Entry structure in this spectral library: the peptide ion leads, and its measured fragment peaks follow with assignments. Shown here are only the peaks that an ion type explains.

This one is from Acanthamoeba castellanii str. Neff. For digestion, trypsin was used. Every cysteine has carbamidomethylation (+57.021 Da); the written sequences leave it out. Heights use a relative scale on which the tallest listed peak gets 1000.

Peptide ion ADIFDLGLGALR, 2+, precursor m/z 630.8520
120.081[89] (immonium F),159.077[26] (a_2+),175.120[80] (y_1+),
187.072[84] (b_2+),201.124[43] (int(DI-CO)),229.119[35] (int(DI)),
233.166[76] (int(IF-CO)),261.160[33] (int(IF)),263.103[37] (int(FD)),
271.177[22] (y_2-NH3+),272.160[49] (a_3+),288.204[30] (y_2+),
300.156[206] (b_3+),359.241[28] (y_3+),376.188[113] (int(DIF)),
399.233[19] (y_4-NH3+),416.263[224] (y_4+),419.227[14] (a_4+),
447.224[18] (b_4+),491.214[23] (int(DIFD)),529.347[126] (y_5+),
544.238[21] (b_5-H2O+),562.253[72] (b_5+),569.343[26] (y_6-NH3+),
586.369[779] (y_6+),699.453[598] (y_7+),732.359[15] (b_7+),
814.480[851] (y_8+),943.537[25] (y_9-H2O+),961.549[1000] (y_9+),
1074.636[86] (y_10+)
Certainty: 0.99

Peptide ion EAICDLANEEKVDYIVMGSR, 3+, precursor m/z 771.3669
133.043[91] (immonium C(cam)),136.076[93] (immonium Y),173.092[103] (a_2+),
175.119[34] (y_1+),183.077[61] (b_2-H2O+),201.087[218] (b_2+),
276.065[110] (int(CD)),319.172[77] (y_3+),389.148[120] (int(ICD)),
450.213[151] (y_4+),460.185[34] (int(AICD)),549.281[234] (y_5+),
571.218[65] (b_5-H2O+),662.366[122] (y_6+),825.428[195] (y_7+),
911.435[34] (y_16-NH3++),940.455[298] (y_8+),991.461[76] (y_17-NH3++),
1039.524[256] (y_9+),1167.619[139] (y_10+),1296.662[127] (y_11+),
1425.702[56] (y_12+),1539.750[224] (y_13+),1610.784[348] (y_14+),
1723.869[328] (y_15+),1838.894[500] (y_16+),1998.926[1000] (y_17+),
2112.011[301] (y_18+)
Certainty: 0.99